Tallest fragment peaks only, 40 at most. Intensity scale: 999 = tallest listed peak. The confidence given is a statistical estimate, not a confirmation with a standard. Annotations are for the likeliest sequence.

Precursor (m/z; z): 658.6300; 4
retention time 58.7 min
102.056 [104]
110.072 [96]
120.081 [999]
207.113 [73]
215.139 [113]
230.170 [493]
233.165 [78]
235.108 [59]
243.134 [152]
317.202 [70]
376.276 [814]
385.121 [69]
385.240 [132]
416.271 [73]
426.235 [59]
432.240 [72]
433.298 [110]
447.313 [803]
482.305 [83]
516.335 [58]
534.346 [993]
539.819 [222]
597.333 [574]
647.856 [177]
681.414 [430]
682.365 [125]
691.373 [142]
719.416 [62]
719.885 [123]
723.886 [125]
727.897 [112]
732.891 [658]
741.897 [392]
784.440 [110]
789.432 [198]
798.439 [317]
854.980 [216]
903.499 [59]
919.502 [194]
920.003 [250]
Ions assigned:
imm(E) 102.056
imm(F) 120.081
internal FS-CO 207.113
internal TI 215.139
whole tag 230.170
internal FS 235.108
internal LE 243.134
b1 317.202
y1 376.276
b2 416.271
y2 447.313
b4++ 482.305
y3-H2O 516.335
y3 534.346
b5++ 539.819
b6++ 597.333
b7++ 647.856
y4 681.414
b8-H2O++ 682.365
b8++ 691.373
b9-H2O++ 732.891
b9++ 741.897
b10-H2O++ 789.432
b10++ 798.439
b11++ 854.980
b12++ 919.502
b12++ 13C 920.003
Best match: [TMT6plex]-SVW[Trp->Kynurenin]K[TMT6plex]DDTSTILELFSAK[TMT6plex]
Conf.: 90%
PTMs: a TMT 6/10/11-plex tag on the N-terminus, oxidation to kynurenine on W3, a TMT 6/10/11-plex tag on K4 and a TMT 6/10/11-plex tag on K17
Molecular formula: C111[13C]12H198N23[15N]3O36
Theoretical neutral mass: 2630.4776 Da
Precursor error: +5.1 ppm
Intensity explained: 88%
From protein: Titin (Ttn, A2ASS6)
Position in protein: 5703-5719
Organism: Mus musculus
Precursor neutral mass: 2630.491 Da
Order taken from the database: W3-K4

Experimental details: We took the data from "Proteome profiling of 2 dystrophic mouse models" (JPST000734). Organism of origin: Mus musculus. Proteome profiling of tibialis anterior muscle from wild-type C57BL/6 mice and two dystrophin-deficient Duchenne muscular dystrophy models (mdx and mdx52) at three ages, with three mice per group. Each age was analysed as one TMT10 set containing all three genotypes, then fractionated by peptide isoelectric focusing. The sample: strain: C57BL/6 background; material: tibialis anterior muscle; health: mixed: healthy and Duchenne muscular dystrophy models; time: 16 weeks of age; multiplexed genotypes: wild type, mdx, mdx52 (3 mice each); fraction: IEF fraction 51. Digest: trypsin. Fragment spectra were generated by HCD and measured on Q Exactive.